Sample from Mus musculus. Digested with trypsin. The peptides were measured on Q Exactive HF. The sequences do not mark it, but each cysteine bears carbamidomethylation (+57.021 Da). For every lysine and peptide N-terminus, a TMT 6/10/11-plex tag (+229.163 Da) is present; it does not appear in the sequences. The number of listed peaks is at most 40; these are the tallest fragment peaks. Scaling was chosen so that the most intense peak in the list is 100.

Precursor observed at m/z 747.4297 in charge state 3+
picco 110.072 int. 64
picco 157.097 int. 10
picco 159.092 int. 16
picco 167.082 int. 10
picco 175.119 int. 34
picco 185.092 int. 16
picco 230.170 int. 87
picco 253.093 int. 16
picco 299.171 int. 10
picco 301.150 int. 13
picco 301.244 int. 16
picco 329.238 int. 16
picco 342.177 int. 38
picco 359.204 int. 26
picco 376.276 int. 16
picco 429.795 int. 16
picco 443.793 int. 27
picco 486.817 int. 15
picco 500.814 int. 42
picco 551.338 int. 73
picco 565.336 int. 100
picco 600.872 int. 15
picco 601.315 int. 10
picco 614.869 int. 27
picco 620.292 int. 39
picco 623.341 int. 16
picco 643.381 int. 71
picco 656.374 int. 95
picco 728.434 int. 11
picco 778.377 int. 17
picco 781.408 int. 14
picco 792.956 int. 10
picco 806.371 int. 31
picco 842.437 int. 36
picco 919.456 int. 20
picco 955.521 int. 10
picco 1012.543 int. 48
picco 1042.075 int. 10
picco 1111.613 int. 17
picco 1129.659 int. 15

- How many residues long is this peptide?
  The peptide is 17 residues long.

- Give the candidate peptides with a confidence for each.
  VKAENEVGIGEPSLPSR (confident)

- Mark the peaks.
  int VG at 157.097 | int PS-H2O at 167.082 | y1 at 175.119 | int PS at 185.092 | intact tag at 230.170 | a1 at 301.244 | b1 at 329.238 | y3-NH3 at 342.177 | y3 at 359.204 | b4++ at 443.793 | b5++ at 500.814 | b6++ at 565.336 | b7++ at 614.869 | b8++ at 643.381 | y6 at 656.374 | b10++ at 728.434 | b11++ at 792.956 | y8 at 842.437 | y9 at 955.521 | y10 at 1012.543 | y11 at 1111.613 | b6 at 1129.659

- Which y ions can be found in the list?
  y1, y3, y6, y8, y9, y10 and y11.